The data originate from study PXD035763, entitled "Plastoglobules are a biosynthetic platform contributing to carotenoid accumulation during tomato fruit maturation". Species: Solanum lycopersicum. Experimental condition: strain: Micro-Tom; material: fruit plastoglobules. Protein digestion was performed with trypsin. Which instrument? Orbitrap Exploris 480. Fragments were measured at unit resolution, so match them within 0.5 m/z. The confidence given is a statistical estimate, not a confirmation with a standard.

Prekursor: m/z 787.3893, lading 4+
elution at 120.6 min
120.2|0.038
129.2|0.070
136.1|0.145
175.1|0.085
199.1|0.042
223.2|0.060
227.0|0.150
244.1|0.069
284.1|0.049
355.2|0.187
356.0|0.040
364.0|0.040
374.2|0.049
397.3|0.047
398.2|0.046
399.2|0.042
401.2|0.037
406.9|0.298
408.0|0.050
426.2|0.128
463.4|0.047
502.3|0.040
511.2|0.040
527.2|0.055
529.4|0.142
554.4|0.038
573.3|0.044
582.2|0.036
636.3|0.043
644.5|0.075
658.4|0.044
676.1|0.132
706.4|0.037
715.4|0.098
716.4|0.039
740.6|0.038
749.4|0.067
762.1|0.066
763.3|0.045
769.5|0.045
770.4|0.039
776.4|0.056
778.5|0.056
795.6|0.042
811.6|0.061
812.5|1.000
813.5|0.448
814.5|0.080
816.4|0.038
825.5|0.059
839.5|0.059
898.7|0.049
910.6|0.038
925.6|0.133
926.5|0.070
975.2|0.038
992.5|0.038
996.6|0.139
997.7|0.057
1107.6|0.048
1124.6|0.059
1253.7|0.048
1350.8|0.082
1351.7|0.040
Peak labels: 120.2 immonium F, 136.1 immonium Y, 175.1 y1, 223.2 a2, 406.9 y7^2, 463.4 y8^2, 527.2 b4, 529.4 y4, 644.5 y5, 676.1 y12^2 or y17^3, 715.4 y6, 716.4 y6 isotope, 749.4 y13^2, 812.5 y7, 813.5 y7 isotope, 825.5 b14^2, 925.6 y8, 926.5 y8 isotope, 996.6 y9, 997.7 y9 isotope, 1107.6 y10-NH3, 1124.6 y10, 1253.7 y11, 1350.8 y12, 1351.7 y12 isotope
Peptide matches:
1. YSM(ox)EMSAAAYKDWVFPEQALPADLLKR, likely, 65%
2. YSMEM(ox)SAAAYKDWVFPEQALPADLLKR, unlikely, 30%
Same sequence; the site is what is uncertain.
Precursor neutral mass: 3145.528 Da